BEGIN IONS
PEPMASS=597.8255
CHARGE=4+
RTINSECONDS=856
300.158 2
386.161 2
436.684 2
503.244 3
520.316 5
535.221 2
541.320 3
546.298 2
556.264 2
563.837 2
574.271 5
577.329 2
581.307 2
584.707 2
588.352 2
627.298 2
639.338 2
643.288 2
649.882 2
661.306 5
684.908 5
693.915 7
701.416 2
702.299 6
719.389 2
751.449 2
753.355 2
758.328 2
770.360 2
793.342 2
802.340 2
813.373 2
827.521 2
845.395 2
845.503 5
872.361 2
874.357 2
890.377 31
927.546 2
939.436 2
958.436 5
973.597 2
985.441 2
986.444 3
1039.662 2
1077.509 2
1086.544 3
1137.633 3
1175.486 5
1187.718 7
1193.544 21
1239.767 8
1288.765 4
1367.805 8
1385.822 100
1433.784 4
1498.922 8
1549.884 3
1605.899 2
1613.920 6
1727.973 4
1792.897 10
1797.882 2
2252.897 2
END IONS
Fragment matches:
b3-NH3 300.158
b9-H2O 2+ 436.684
b5 503.244
b6-H2O 556.264
b6 574.271
y5 588.352
b7-H2O 643.288
b7 661.306
y12-NH3 2+ 684.908
b8-NH3 758.328
y7 845.503
b9-H2O 872.361
b9 890.377
y8 973.597
b10-H2O 985.441
b10-NH3 986.444
y10 1187.718
y11 1288.765
y12-H2O 1367.805
y12 1385.822
y13 1498.922
y14 1613.920
y15 1727.973
First choice: STKDAASNDIPTLTKKEKISLQ (prob. 99%)
Intensity explained: 61%
Cleavages seen: 11 of 21
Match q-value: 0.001
From protein: Reticulon-4 (Rtn4, Q9JK11)
Residues: 784-805
Species: Rattus norvegicus
Observed mass: 2387.273 Da
Order not shown by the fragments: S1-A5, L13-T14, K16-E17, K18-Q22

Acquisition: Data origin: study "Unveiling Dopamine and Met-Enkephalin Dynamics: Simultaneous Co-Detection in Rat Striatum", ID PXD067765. Origin (species): Rattus norvegicus. Experimental condition: material: striatal slice releasate; extract: C18 microbead capture. Protease: none. MS/MS acquired on timsTOF Pro 2.